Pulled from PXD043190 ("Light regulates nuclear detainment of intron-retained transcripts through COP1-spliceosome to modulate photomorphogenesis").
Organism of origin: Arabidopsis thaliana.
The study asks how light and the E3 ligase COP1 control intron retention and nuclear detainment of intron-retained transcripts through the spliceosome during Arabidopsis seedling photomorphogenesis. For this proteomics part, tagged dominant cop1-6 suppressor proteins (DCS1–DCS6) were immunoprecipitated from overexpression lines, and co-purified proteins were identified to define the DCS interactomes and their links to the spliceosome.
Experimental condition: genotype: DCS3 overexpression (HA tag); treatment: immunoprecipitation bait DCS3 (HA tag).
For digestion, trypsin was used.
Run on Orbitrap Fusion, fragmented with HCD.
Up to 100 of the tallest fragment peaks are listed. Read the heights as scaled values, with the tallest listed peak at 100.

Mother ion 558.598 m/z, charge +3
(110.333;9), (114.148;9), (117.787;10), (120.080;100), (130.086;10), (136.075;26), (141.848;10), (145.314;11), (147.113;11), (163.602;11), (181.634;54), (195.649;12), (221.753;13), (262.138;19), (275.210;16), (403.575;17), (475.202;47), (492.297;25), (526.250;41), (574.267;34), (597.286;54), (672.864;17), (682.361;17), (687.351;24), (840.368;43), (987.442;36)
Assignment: VNNM[Oxidation]VLFDQATYDK (prob. 99%)
Molecular formula: C73H112N18O25S | Matched intensity: 66% | Order not shown by the fragments: V1-M4, D8-Q9, T11-Y12
Labelled peaks:
m/z 147.113: y(1)
m/z 262.138: y(2)
m/z 526.250: y(4)
m/z 597.286: y(5)
m/z 840.368: y(7)
m/z 987.442: y(8)
m/z 475.202: b(4)
m/z 574.267: b(5)
m/z 687.351: b(6)
m/z 130.086: y(1)-17
m/z 120.080: immonium F
m/z 136.075: immonium Y